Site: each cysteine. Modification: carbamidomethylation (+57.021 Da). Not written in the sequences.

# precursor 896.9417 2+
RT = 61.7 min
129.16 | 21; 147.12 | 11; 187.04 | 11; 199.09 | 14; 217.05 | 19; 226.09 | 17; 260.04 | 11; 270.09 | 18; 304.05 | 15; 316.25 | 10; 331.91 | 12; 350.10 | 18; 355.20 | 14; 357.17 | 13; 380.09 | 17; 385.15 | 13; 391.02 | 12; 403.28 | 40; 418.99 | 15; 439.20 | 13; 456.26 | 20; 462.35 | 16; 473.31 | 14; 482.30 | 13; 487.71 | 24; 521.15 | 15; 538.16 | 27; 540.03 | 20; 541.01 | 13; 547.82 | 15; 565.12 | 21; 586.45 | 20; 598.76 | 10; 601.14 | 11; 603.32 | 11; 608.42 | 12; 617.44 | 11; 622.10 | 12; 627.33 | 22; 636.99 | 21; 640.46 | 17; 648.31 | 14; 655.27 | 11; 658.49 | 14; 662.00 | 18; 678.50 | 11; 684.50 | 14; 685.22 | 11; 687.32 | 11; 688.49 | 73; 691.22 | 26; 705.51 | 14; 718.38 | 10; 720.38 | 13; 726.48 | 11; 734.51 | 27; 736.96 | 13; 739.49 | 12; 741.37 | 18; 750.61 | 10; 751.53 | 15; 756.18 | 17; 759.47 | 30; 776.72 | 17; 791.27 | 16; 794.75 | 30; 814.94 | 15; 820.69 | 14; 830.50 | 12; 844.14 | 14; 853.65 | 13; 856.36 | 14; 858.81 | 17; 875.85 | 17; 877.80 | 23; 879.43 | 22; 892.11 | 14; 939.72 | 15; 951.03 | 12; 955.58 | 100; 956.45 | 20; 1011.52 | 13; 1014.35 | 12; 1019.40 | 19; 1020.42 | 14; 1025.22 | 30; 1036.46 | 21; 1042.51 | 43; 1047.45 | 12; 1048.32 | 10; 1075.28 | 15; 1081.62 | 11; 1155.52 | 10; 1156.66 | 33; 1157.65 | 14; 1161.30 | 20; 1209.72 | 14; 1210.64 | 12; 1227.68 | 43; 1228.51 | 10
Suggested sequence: VSTDYANSPVAPEAMLK (99%)
PTMs: none; Calculated monoisotopic mass: 1791.8713 Da; Mass error: -1.4 ppm; Matched intensity: 27%; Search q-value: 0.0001; Observed mass: 1791.869 Da
Annotation: 955.58 [y9], 688.49 [y6], 1042.51 [y10], 1227.68 [y12], 403.28 [b4], 1156.66 [y11], 759.47 [y7], 129.16 [y1-H2O], 956.45 [y9 iso1], 462.35 [y4], 1157.65 [y11 iso1], 1209.72 [y12-H2O], 385.15 [b4-H2O], 147.12 [y1], 1228.51 [y12 iso1]

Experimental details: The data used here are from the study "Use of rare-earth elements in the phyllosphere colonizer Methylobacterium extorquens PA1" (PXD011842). The origin of the sample is Methylorubrum extorquens PA1. Sample conditions: strain: PA1; material: bacterial cells; setting: in planta (Arabidopsis thaliana phyllosphere). The protease used was trypsin. MS instrument: Orbitrap Fusion | fragmentation: HCD. Fragment tolerance: 0.5 m/z.